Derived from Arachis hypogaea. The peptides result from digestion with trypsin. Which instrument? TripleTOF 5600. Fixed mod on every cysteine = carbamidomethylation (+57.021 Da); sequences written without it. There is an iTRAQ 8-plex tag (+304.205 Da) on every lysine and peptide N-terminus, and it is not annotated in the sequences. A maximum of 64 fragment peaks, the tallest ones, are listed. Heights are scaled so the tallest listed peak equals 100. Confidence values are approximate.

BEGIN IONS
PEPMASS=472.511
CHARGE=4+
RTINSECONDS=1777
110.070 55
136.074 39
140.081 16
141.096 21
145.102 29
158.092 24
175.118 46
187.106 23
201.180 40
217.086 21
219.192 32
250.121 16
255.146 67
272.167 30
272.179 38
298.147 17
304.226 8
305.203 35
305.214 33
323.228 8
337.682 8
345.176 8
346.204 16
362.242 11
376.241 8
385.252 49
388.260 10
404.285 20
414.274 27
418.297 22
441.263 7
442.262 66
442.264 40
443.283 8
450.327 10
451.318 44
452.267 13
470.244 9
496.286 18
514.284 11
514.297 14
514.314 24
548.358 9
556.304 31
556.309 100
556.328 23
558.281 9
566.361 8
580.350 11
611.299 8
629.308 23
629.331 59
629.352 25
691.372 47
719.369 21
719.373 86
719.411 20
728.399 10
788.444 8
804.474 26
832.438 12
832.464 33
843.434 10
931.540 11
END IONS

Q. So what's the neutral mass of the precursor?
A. Multiplying (m/z − 1.00728) by 4 gives a neutral mass of 1886.015 Da.

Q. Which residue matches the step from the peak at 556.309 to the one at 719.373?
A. Subtraction gives 163.064, which matches the residue mass of tyrosine (Y) (163.063).

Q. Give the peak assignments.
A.
m/z 175.118: y_1 +R
m/z 272.167: y_2 +P
m/z 385.252: y_3 +I
m/z 514.297: y_4 +E
m/z 629.331: y_5 +D
m/z 728.399: y_6 +V
m/z 843.434: y_7 +D
m/z 442.264: b_1 +H
m/z 556.309: b_2 +N
m/z 719.373: b_3 +Y
m/z 832.464: b_4 +L
m/z 931.540: b_5 +V
m/z 158.092: y_1-NH3
m/z 255.146: y_2-NH3
m/z 496.286: y_4-H2O
m/z 470.244: y_8-NH3++
m/z 414.274: a_1
m/z 691.372: a_3
m/z 110.070: H immonium
m/z 136.074: Y immonium
m/z 305.214: whole tag

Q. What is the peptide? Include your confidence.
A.
- HNYLVLDVDEIPR (prob. 0.99)

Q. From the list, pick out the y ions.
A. y1, y2, y3, y4, y5, y6 and y7.

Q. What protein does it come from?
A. Acetolactate synthase (Ahy_A08g041222, A0A445C208), residues 216 to 228.

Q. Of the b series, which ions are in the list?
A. b1, b2, b3, b4 and b5.

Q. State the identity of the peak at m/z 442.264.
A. m/z 442.264 = b_1; the first residue (H), charge 1+.